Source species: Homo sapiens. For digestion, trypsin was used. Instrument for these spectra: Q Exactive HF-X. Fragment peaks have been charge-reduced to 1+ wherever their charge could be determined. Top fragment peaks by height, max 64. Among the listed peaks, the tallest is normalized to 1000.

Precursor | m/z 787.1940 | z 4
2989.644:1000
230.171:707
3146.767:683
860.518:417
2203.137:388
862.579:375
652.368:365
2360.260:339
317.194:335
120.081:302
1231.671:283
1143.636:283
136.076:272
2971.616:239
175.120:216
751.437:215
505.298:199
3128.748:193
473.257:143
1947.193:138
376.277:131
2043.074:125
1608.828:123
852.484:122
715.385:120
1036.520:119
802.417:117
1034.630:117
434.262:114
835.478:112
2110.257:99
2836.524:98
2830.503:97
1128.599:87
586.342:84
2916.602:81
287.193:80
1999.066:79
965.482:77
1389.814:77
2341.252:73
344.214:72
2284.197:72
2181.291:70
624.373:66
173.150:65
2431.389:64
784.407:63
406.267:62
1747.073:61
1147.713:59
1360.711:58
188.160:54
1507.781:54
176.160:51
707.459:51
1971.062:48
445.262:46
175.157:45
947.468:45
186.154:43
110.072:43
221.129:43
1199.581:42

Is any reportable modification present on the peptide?
Yes. What should be reported: a TMT 6/10/11-plex tag on the N-terminus, a TMT 6/10/11-plex tag on K11, a TMT 6/10/11-plex tag on K17 and a TMT 6/10/11-plex tag on K19.

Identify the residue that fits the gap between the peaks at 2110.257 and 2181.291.
The step is 71.034; alanine (A) has residue mass 71.037 and matches it.

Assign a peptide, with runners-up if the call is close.
(tmt)-NELESYAYSLK(tmt)NQIGDK(tmt)EK(tmt)
Match confidence: 99%
Lower-ranked matches: -

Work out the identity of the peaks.
230.171 is tag ion, 862.579 is y3, 136.076 is imm Y, 473.257 is b2, 1947.193 is y11, 376.277 is y1, 715.385 is b4, 1036.520 is b7, 802.417 is b5, 1034.630 is y5, 2110.257 is y12, 586.342 is b3, 1999.066 is b13, 965.482 is b6, 1389.814 is y8, 344.214 is b1, 2284.197 is b16, 2181.291 is y13, 2431.389 is y15, 784.407 is b5-H2O, 1747.073 is y9, 1147.713 is y6, 1971.062 is a13, 445.262 is a2, 947.468 is b6-H2O, 1199.581 is b8

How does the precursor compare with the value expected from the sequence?
-0.3 ppm, based on a calculated m/z of 787.1942.

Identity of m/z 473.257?
Ion: b2. m/z: 473.257. Corresponds to the first 2 residues (NE), charge 1+.